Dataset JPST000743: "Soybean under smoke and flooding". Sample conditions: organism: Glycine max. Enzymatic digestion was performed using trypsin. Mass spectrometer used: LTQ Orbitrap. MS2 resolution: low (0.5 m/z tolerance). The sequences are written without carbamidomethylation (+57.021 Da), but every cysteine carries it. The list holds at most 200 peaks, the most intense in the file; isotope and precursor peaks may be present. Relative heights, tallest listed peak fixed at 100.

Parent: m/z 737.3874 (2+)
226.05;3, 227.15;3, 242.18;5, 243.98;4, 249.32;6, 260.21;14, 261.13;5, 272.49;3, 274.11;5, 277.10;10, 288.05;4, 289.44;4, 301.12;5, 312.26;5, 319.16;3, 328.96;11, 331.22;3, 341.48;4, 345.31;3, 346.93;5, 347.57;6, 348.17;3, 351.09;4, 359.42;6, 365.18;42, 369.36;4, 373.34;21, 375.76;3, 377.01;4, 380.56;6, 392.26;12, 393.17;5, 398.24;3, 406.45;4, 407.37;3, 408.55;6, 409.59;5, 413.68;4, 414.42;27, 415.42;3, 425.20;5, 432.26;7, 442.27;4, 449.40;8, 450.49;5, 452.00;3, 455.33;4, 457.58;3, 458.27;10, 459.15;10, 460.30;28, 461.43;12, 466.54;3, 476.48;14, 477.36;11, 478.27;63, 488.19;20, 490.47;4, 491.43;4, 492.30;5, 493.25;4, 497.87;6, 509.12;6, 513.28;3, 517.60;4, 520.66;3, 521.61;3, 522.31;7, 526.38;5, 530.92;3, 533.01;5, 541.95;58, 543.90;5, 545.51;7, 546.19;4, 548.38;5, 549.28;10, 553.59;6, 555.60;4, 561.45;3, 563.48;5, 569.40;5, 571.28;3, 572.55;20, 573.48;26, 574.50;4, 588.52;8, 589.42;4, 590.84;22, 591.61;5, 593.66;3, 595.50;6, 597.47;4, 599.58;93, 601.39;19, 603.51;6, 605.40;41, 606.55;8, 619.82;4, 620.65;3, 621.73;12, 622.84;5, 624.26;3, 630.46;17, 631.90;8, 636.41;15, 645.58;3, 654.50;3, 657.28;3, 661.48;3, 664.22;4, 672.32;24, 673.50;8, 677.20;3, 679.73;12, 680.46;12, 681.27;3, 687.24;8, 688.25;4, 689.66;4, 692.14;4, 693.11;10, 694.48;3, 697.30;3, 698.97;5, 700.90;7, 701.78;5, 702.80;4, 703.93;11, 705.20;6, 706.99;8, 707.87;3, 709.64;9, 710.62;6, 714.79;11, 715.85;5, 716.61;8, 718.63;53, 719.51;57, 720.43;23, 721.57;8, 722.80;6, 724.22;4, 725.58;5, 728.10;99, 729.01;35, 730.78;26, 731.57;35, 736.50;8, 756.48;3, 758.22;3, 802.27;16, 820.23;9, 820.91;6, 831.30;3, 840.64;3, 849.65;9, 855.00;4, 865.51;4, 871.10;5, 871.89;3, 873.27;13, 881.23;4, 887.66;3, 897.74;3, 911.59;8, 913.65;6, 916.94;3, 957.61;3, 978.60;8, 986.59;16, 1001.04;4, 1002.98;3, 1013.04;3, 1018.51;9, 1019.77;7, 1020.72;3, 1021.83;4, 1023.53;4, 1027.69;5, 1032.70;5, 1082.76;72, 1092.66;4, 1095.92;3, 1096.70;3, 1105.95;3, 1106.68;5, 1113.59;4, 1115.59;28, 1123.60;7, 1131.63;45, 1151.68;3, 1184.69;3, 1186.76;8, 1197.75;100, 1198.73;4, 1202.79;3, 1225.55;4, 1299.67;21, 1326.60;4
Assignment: LYDPNQAALEALR
Reliability: very strong, 98%
Chemical formula: C65H104N18O21; Monoisotopic mass: 1472.7623 Da; Matched intensity: 32%; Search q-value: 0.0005; Precursor neutral mass: 1472.760 Da; Residues whose order the peaks leave open: L1-Y2, P4-Q6
Assignments:
b2: 277.10
y3: 359.42
b3: 392.26
y4: 488.19
y10²⁺: 541.95
y11²⁺: 599.58
y5: 601.39
y6: 672.32
y6 iso1: 673.50
prec-H2O²⁺: 728.10
b6: 731.57
b7: 802.27
b8: 873.27
b9: 986.59
y10: 1082.76
b10: 1115.59
b11: 1186.76
y11: 1197.75
y11 iso1: 1198.73
b12: 1299.67